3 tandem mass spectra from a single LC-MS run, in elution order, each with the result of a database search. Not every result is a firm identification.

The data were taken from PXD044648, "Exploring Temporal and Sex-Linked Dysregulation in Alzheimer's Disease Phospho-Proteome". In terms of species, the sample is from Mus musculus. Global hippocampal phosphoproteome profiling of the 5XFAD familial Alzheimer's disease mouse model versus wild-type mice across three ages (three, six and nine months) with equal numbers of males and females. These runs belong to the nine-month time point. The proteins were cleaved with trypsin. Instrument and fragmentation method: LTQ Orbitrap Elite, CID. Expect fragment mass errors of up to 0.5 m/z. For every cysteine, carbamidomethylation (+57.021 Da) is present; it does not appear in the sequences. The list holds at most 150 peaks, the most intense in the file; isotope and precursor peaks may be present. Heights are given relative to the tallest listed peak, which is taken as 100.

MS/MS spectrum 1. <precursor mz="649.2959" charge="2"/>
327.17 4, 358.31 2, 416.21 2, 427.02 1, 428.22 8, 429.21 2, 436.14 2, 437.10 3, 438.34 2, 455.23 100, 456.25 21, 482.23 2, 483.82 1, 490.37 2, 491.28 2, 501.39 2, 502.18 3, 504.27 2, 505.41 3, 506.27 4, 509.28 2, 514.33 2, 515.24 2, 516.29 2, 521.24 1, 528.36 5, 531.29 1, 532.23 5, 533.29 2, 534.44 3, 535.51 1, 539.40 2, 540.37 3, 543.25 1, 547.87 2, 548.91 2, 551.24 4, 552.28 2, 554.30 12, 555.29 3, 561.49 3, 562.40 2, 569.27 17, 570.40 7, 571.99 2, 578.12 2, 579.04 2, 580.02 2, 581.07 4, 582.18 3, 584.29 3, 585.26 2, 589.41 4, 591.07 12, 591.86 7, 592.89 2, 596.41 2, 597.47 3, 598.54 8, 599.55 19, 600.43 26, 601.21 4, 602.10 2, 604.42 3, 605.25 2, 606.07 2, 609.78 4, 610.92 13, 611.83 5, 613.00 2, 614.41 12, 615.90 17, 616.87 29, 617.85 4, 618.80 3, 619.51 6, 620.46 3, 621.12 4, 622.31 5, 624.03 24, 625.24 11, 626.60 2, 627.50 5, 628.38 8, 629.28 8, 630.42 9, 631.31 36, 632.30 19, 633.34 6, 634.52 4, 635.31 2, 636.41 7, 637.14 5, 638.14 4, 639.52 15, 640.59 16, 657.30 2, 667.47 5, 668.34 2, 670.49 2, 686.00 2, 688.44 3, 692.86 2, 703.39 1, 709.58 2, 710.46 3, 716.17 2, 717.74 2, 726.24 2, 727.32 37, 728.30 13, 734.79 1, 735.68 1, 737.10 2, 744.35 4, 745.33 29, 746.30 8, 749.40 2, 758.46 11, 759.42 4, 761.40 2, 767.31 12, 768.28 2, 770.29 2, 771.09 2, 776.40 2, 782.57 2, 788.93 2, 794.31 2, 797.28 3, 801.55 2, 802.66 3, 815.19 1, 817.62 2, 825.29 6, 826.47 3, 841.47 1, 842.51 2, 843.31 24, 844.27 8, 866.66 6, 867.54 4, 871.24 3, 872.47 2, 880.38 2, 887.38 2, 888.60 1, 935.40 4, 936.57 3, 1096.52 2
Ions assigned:
455.23,y4
554.30,y5
667.47,y6
631.31,b6
744.35,b7
843.31,b8
726.24,b7-H2O
745.33,b8-H3PO4
825.29,b8-H2O
842.51,b9-H3PO4
600.43,p-H3PO4 2+
640.59,p-H2O 2+
456.25,y4 isotope
555.29,y5 isotope
632.30,b6 isotope
668.34,y6 isotope
746.30,b8-H3PO4 isotope
826.47,b8-H2O isotope
844.27,b8 isotope
Peptide: GSS[Phospho]DGFIVPPNK (0.85); alternatively GS[Phospho]SDGFIVPPNK (0.15)
Precursor error: +1.6 ppm
Intensity explained: 36%
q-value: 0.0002
Protein: Adhesion G protein-coupled receptor L3 (Adgrl3, Q80TS3)
Species: Mus musculus

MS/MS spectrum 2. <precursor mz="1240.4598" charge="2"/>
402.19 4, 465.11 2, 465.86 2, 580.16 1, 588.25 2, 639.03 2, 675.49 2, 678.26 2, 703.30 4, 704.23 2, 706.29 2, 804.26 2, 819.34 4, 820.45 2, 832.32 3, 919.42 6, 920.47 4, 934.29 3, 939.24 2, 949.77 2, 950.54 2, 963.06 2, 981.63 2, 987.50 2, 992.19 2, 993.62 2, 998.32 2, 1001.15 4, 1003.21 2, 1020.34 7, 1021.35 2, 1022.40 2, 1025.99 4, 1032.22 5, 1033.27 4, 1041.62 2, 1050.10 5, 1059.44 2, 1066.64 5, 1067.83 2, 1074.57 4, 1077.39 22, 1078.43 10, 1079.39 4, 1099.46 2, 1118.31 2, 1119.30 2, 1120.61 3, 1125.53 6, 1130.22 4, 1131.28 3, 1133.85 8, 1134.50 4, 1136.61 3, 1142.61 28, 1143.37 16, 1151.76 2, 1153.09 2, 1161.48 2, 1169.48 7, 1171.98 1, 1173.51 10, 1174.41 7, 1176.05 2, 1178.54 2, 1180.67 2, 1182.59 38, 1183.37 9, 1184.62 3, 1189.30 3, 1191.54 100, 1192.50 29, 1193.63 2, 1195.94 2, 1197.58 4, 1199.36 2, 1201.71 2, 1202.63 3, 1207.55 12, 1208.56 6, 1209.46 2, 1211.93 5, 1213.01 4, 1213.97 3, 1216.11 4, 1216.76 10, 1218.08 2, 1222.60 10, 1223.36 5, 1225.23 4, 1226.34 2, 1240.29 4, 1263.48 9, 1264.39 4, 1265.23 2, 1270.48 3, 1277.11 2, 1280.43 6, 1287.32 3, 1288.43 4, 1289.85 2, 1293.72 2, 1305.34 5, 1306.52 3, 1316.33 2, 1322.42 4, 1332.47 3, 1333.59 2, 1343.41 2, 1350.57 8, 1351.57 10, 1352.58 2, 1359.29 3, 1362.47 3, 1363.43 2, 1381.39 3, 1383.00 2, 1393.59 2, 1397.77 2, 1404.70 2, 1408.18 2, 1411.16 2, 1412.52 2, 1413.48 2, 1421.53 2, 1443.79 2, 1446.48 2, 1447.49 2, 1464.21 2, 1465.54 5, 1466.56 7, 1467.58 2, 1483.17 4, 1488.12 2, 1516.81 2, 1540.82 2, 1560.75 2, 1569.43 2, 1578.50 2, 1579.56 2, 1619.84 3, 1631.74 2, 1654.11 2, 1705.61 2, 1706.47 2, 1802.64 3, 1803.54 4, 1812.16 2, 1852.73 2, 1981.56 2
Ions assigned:
402.19,y4
588.25,y6
703.30,y7
832.32,y8
919.42,y9
1020.34,y10
1077.39,y11
1263.48,y12
1350.57,y13
1465.54,y14
1802.64,y17
678.26,b5
1130.22,b9
1059.44,y11-H2O
1332.47,y13-H2O
465.11,b4-H3PO4
580.16,b5-H3PO4
804.26,b7-H3PO4
1032.22,b9-H3PO4
1119.30,b10-H3PO4
1305.34,b11-H3PO4
1362.47,b12-H3PO4
1189.30,a10
1191.54,p-H3PO4 2+
704.23,y7 isotope
920.47,y9 isotope
1021.35,y10 isotope
1033.27,b9-H3PO4 isotope
1078.43,y11 isotope
1131.28,b9 isotope
1264.39,y12 isotope
1306.52,b11-H3PO4 isotope
1363.43,b12-H3PO4 isotope
Peptide: S[Phospho]FFTDGS[Phospho]LDSWGTSEDADAPSK (0.65); alternatively SFFT[Phospho]DGS[Phospho]LDSWGTSEDADAPSK (0.30)
Protein: Rho GTPase-activating protein 23 (Arhgap23, Q69ZH9)
Species: Mus musculus

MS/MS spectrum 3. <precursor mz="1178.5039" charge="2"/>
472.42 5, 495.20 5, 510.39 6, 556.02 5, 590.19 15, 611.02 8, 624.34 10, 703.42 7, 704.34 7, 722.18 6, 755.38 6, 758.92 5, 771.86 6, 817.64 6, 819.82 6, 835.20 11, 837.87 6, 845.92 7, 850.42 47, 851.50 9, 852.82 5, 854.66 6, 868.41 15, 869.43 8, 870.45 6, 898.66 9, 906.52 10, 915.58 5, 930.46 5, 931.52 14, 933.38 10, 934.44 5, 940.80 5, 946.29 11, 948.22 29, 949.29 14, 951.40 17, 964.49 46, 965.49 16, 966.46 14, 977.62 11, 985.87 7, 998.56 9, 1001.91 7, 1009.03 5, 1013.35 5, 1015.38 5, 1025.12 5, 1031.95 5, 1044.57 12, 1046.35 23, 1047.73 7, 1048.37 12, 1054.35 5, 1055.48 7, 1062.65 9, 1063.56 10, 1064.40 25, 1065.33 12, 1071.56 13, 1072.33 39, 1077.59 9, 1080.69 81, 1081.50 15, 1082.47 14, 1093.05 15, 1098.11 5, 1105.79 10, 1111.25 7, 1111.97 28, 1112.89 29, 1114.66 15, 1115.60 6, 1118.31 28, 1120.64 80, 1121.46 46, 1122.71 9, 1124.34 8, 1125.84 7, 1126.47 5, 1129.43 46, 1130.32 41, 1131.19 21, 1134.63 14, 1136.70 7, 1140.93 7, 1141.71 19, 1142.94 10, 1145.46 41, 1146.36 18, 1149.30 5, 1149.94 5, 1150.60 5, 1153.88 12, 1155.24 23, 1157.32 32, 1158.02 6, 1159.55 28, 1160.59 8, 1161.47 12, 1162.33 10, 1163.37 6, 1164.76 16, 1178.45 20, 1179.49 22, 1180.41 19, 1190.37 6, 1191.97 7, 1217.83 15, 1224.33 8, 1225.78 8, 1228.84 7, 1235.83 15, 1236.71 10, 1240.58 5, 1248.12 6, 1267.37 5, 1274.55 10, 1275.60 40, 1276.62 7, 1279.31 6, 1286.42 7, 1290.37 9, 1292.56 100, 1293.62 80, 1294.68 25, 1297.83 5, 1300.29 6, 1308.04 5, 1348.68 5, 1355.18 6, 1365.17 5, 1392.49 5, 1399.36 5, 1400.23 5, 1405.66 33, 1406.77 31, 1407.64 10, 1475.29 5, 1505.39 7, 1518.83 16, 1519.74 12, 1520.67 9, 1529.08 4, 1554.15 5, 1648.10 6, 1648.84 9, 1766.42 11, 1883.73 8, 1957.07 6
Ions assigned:
590.19,y5
850.42,y7
964.49,y8
1077.59,y9
1292.56,y11
1405.66,y12
1518.83,y13
951.40,b8
1064.40,b9
1279.31,b11
1392.49,b12
1274.55,y11-H2O
611.02,b6-H3PO4
933.38,b8-H2O
1046.35,b9-H2O
1161.47,y10-NH3 or b10-NH3
1129.43,p-H3PO4 2+
851.50,y7 isotope
934.44,b8-H2O isotope
965.49,y8 isotope
1065.33,b9 isotope
1293.62,y11 isotope
1406.77,y12 isotope
1519.74,y13 isotope
Peptide: SASS[Phospho]S[Phospho]EELINTLNFLDEAQK (0.35); alternatively SAS[Phospho]SS[Phospho]EELINTLNFLDEAQK (0.25); alternatively SAS[Phospho]S[Phospho]SEELINTLNFLDEAQK (0.25); alternatively anything else (0.15)
Protein: EH domain-binding protein 1 (Ehbp1, Q69ZW3)
Species: Mus musculus